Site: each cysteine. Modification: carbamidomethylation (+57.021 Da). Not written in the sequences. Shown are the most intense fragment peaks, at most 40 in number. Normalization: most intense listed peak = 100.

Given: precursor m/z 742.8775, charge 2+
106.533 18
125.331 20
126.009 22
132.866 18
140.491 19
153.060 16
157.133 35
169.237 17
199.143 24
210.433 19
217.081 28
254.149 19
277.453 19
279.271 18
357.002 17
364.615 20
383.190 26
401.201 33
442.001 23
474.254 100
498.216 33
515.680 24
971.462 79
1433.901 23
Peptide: LASELPEGVDPTEK
Assignment confidence: 0.60
Alternatives: n/a
Fragment ions: y4 at 474.254, y9 at 971.462, b4 at 401.201, b3-18 at 254.149, b4-18 at 383.190, a2 at 157.133, int(SE) at 217.081, int(PEGVD) at 498.216

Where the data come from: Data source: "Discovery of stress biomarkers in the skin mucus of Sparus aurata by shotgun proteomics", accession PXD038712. The material is from Sparus aurata. The sample: material: skin mucus; treatment: hypoxia. Peptides were generated by digestion with trypsin. The instrument was Q Exactive.